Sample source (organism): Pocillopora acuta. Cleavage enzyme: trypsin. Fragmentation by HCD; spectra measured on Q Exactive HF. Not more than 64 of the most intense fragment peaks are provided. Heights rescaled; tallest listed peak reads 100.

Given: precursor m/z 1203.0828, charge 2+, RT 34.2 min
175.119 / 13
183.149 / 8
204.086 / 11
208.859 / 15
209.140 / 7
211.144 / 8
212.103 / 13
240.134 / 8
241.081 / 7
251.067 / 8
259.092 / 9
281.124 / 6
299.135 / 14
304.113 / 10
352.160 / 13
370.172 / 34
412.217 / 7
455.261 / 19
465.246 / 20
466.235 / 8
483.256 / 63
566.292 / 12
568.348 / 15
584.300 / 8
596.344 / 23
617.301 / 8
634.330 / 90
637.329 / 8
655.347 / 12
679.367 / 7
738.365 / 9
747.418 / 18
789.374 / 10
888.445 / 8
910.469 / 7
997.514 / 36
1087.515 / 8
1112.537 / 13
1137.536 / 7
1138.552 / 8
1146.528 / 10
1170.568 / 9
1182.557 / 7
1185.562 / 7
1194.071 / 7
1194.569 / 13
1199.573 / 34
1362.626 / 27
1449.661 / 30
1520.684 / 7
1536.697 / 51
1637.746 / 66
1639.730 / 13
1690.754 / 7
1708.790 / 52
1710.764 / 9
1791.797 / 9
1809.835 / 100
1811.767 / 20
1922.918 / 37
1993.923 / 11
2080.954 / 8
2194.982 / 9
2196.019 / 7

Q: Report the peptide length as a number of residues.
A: Residue count: 22.

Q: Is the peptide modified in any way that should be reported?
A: Modifications to report: none.

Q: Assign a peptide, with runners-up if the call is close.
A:
1) IPNSAITATSSYSDSYLPQYAR (99%)

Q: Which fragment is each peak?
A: 175.119 is y1+, 183.149 is a2+, 211.144 is b2+, 212.103 is int(PN), 281.124 is int(PNS-H2O), 299.135 is int(PNS), 370.172 is int(PNSA), 412.217 is b4+, 455.261 is a5+, 465.246 is b5-H2O+, 466.235 is b5-NH3+, 483.256 is b5+, 568.348 is a6+, 584.300 is int(PNSAIT), 596.344 is b6+, 617.301 is y5-NH3+, 634.330 is y5+, 679.367 is b7-H2O+, 747.418 is y6+, 910.469 is y7+, 997.514 is y8+, 1112.537 is y9+, 1137.536 is y21-H2O++, 1146.528 is y21++, 1182.557 is y10-NH3+, 1194.071 is precursor-H2O++, 1194.569 is precursor-NH3++, 1199.573 is y10+, 1362.626 is y11+, 1449.661 is y12+, 1536.697 is y13+, 1637.746 is y14+, 1690.754 is y15-H2O+, 1708.790 is y15+, 1791.797 is y16-H2O+, 1809.835 is y16+, 1922.918 is y17+, 1993.923 is y18+, 2080.954 is y19+, 2194.982 is y20+

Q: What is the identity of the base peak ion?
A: mz=1809.835; ion=y16+; description=the last 16 residues (TATSSYSDSYLPQYAR), charge 1+

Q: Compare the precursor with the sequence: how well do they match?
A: Theory gives m/z 1203.0846; the error is then -1.5 ppm.

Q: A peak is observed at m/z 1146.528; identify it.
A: For m/z 1146.528, the assignment is y21++: the last 21 residues (PNSAITATSSYSDSYLPQYAR), charge 2+.